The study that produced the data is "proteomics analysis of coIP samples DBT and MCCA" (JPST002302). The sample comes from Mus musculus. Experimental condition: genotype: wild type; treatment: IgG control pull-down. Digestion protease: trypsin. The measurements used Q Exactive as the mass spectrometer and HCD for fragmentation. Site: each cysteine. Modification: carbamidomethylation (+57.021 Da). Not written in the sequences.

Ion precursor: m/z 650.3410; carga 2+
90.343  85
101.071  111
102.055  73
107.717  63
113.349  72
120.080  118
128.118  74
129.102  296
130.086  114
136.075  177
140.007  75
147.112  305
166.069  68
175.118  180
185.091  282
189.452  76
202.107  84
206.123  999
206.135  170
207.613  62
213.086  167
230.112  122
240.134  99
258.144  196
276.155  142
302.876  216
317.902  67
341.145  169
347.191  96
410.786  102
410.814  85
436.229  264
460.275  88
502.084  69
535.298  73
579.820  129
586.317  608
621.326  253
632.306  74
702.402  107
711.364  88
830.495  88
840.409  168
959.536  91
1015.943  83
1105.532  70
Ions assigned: y1 +K = 147.112 | y2 +E = 276.155 | y3 +A = 347.191 | y4 +L = 460.275 | y6 +LE = 702.402 | y7 +K = 830.495 | y8 +E = 959.536 | y10²⁺ +AQ = 579.820 | b2 +[Delta:H(2)C(2)]-DA = 213.086 | b3 +Q = 341.145 | b6 +EKL = 711.364 | b7 +E = 840.409 | y1-H2O = 129.102 | y1-NH3 = 130.086 | y2-H2O = 258.144 | y9-H2O²⁺ = 535.298 | a2 = 185.091 | imm. Q = 101.071 | imm. E = 102.055
Putative peptide: [Delta:H(2)C(2)]-DAQEKLELAEK, 85%
Precursor error: -3.3 ppm
Matched intensity: 39%
Neutral mass: 1298.667 Da
Order not shown by the fragments: none